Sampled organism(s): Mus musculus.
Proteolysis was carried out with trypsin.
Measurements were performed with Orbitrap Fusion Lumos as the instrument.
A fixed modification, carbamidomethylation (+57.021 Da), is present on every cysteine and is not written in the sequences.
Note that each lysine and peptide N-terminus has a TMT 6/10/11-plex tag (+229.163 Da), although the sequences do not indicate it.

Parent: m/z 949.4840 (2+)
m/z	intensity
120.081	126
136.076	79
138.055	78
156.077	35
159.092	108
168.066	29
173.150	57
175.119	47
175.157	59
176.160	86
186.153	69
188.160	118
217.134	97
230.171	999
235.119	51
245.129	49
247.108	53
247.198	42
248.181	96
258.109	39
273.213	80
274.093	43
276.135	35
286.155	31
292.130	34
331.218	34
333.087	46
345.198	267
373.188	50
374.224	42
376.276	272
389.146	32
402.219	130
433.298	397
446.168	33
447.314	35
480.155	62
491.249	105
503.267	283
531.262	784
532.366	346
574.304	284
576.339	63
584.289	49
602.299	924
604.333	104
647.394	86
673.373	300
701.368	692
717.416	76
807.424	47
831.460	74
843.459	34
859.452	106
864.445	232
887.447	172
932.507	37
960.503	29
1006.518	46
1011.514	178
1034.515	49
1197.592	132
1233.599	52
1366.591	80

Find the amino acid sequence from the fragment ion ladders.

Taking the precursor at m/z 949.4840 with its charge of 2+, we get a neutral mass of 1896.953 Da.

y ladder as read from the C-terminus, with water plus a proton (19.018) as the base:
y1 376.276: +357.258 = K(+229.16)
y2 433.298: +57.022 = G
y3 532.366: +99.068 = V
y4 647.394: +115.028 = D
y5 807.424: +160.030 = C(+57.02)
y6 864.445: +57.021 = G
y7 1011.514: +147.069 = F
y8 1197.592: +186.078 = W
From the last y ion to the intact peptide (MH+): 700.37 = a stretch of undetermined residues

b series (read from the N-terminus; start 1.007, a proton):
b1 345.198: +344.191 = D with the terminal +229.16
b2 402.219: +57.021 = G
b3 531.262: +129.043 = E
b4 602.299: +71.037 = A
b5 701.368: +99.069 = V
b6 887.447: +186.079 = W
b7 1034.515: +147.068 = F
b 1366.591: +332.076 = a stretch of undetermined residues
Gap from the last b ion to MH+ - H2O: 513.36 = a gap that fits K(+229.16) + R (order open)

Peptide matched to the spectrum: DGEAVWFGCDVGK, computed mass 1896.945 Da.

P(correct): 0.99
Peaks accounted for: tag ion = 230.171, b4 = 602.299, b3 = 531.262, b5 = 701.368, y2 = 433.298, y3 = 532.366, a5 = 673.373, a4 = 574.304, a3 = 503.267, y1 = 376.276, b1 = 345.198, y6 = 864.445, y7 = 1011.514, b6 = 887.447, y8 = 1197.592, b2 = 402.219, Imm-F = 120.081, Imm-W = 159.092, a6 = 859.452, y4 = 647.394, b10 = 1366.591, int FGCD = 480.155, b7 = 1034.515, b4-H2O = 584.289, y5 = 807.424, int GCD = 333.087, a7 = 1006.518, a2 = 374.224, int GEA = 258.109, int VW = 286.155